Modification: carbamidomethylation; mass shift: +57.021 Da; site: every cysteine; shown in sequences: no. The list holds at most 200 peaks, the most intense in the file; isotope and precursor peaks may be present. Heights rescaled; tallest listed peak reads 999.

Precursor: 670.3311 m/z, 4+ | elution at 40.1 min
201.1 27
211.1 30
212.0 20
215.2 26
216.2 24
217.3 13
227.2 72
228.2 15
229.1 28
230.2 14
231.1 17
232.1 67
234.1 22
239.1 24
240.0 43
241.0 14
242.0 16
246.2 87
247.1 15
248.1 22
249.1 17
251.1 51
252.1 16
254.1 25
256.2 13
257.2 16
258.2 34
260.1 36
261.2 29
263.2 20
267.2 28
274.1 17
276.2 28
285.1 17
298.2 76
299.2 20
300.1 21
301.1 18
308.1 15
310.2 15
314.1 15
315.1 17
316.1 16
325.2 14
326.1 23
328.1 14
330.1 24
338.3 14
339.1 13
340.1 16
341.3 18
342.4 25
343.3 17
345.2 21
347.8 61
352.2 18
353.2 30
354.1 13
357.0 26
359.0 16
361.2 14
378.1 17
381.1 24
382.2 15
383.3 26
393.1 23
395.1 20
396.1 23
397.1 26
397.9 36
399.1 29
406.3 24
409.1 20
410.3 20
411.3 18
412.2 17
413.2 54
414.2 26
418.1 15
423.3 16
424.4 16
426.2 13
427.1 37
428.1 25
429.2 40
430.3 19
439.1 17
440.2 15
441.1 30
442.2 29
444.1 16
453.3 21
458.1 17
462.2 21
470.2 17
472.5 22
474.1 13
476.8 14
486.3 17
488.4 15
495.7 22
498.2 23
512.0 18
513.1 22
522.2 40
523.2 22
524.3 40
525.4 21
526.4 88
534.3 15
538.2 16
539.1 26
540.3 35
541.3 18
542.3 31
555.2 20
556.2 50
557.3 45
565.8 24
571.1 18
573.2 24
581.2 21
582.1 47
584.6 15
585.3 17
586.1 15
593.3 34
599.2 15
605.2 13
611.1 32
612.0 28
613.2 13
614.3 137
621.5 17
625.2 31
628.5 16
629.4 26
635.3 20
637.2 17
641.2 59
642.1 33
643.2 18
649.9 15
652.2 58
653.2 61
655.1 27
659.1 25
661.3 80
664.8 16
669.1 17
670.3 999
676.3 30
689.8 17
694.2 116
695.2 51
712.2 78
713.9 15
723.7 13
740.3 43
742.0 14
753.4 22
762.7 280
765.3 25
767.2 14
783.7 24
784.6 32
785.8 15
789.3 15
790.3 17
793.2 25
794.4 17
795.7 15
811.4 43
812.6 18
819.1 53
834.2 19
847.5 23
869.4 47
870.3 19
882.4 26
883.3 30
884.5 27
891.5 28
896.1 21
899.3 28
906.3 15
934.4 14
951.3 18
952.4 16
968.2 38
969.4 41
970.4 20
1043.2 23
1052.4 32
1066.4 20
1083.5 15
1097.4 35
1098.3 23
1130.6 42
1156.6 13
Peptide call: IHTSTATVACLPEAEEVEVDIHEK [99%]
Formula: C114H184N30O42S | Calculated monoisotopic mass: 2677.2905 Da | Precursor mass error: +1.8 ppm | Bonds covered: 17 of 23 | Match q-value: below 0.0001 | Source protein: Peptide chain release factor 1 (prfA, P45872)
Ion assignments: 762.7: y13++, 614.3: y10++, 694.2: b7-H2O+, 526.4: y4+, 712.2: b7+, 641.2: y5+, 413.2: y3+, 819.1: y14++, 695.2: b7-H2O+ isotope, 251.1: b2+, 869.4: y7+, 811.4: b8+, 740.3: y6+, 1097.4: y9+, 540.3: b5+, 593.3: b6-H2O+, 642.1: y5+ isotope, 276.2: y2+, 882.4: b9+, 406.3: b8++, 1098.3: y9+ isotope, 870.3: y7+ isotope, 352.2: b3+, 439.1: b4+

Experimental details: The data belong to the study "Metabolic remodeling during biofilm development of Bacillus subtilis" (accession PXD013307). The specimen is from Bacillus subtilis subsp. subtilis NCIB 3610 = ATCC 6051 = DSM 10. The sample: strain: NCIB 3610; material: pellicle biofilm cells; time: 28 h. Proteins were subjected to digestion with trypsin. Fragmentation by HCD. Fragment tolerance: 0.5 m/z.